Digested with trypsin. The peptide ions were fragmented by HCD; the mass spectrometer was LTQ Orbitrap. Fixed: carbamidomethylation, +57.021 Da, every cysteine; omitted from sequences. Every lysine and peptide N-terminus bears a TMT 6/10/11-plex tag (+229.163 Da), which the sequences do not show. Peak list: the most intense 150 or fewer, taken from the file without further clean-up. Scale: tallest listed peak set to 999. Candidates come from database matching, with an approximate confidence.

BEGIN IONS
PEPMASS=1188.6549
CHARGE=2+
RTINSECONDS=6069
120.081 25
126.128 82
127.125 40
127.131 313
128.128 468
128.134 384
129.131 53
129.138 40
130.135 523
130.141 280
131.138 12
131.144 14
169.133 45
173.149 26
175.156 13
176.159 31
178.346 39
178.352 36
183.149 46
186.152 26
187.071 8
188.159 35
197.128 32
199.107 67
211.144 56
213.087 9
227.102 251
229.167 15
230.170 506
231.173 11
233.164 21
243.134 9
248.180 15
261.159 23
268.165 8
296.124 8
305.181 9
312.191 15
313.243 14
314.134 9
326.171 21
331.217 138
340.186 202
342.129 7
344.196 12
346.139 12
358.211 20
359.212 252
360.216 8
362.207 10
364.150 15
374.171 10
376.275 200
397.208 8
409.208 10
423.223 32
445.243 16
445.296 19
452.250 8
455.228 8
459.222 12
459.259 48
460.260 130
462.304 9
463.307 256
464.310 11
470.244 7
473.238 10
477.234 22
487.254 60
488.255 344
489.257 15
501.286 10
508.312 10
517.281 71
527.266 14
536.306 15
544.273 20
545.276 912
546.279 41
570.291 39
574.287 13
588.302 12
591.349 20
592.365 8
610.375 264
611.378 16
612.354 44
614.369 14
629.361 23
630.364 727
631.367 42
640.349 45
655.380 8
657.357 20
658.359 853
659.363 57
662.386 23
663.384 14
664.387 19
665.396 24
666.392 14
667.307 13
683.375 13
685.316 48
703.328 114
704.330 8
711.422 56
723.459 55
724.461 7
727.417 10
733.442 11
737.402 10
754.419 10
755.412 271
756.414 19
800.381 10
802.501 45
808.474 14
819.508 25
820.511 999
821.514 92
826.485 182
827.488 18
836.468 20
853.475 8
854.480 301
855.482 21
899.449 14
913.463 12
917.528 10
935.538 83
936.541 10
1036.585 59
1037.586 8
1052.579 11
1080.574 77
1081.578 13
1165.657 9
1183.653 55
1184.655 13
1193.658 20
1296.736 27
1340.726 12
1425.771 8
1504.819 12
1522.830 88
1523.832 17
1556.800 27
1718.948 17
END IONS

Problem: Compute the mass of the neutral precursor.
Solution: 2375.295 Da [(m/z − 1.00728) × 2].

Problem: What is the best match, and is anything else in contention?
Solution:
* EEGLPVPELFTDPLFSK (0.99)

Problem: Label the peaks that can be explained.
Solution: y5+ at 820.511, b3+ at 545.276, b4+ at 658.359, a4+ at 630.364, tag reporter at 130.135, cleaved tag at 230.170, tag reporter at 128.128, tag reporter at 128.134, b2+ at 488.255, tag reporter at 127.131, b6+ at 854.480, tag reporter at 130.141, b5+ at 755.412, y3+ at 610.375, y2+ at 463.307, b1+ at 359.212, int(PE) at 227.102, int(PEL) at 340.186, y1+ at 376.275, a6+ at 826.485, a1+ at 331.217, a2+ at 460.260, int(PELFTD) at 703.328, y5+ 13C at 821.514, y11+ at 1522.830, y6+ at 935.538, tag reporter at 126.128, b8+ at 1080.574, a3+ at 517.281, int(PE-CO) at 199.107, int(PELF) at 487.254, y7+ at 1036.585, b4+ 13C at 659.363, int(LP) at 211.144, y4+ at 723.459, y8+ at 1183.653, tag reporter at 129.131, int(LP-CO) at 183.149, b4-H2O+ at 640.349, int(PV-CO) at 169.133, y5-H2O+ at 802.501, a4+ 13C at 631.367, b3+ 13C at 546.279, tag reporter at 127.125, tag reporter at 129.138, int(PVPE) at 423.223, int(PV) at 197.128, y9+ at 1296.736, b12+ at 1556.800, imm. F at 120.081, int(LF) at 261.159, int(LFTD) at 477.234, int(LF-CO) at 233.164, b6+ 13C at 855.482, int(VPE) at 326.171, b6-H2O+ at 836.468, b9+ at 1193.658, int(PLF) at 358.211, y2-H2O+ at 445.296, b5+ 13C at 756.414, a6+ 13C at 827.488, y13+ at 1718.948, y11+ 13C at 1523.832, y3+ 13C at 611.378, int(PLFS) at 445.243, int(FTD) at 364.150, b2+ 13C at 489.257, int(PVPEL) at 536.306, tag reporter at 131.144, b3-H2O+ at 527.266, y8+ 13C at 1184.655, b8+ 13C at 1081.578, int(PVPELF) at 683.375, int(FTD-H2O) at 346.139, y11-H2O+ at 1504.819, b10+ at 1340.726, int(PELFT) at 588.302, tag reporter at 131.138, int(LFT-H2O) at 344.196, a8+ at 1052.579, y2+ 13C at 464.310, cleaved tag 13C at 231.173, b5-H2O+ at 737.402, y6+ 13C at 936.541, int(DPLF) at 473.238, y6-H2O+ at 917.528, a5+ at 727.417, int(LFT) at 362.207, a9+ at 1165.657, int(EL) at 243.134, int(TDP) at 314.134, int(DP) at 213.087, y10+ at 1425.771, y7+ 13C at 1037.586, int(PELFTD) 13C at 704.330, int(TDP-H2O) at 296.124, int(EGLP) at 397.208, int(EG) at 187.071, int(GLP) at 268.165, y3-H2O+ at 592.365, b1+ 13C at 360.216, y4+ 13C at 724.461, b2-H2O+ at 470.244

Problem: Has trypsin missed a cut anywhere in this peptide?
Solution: It has none.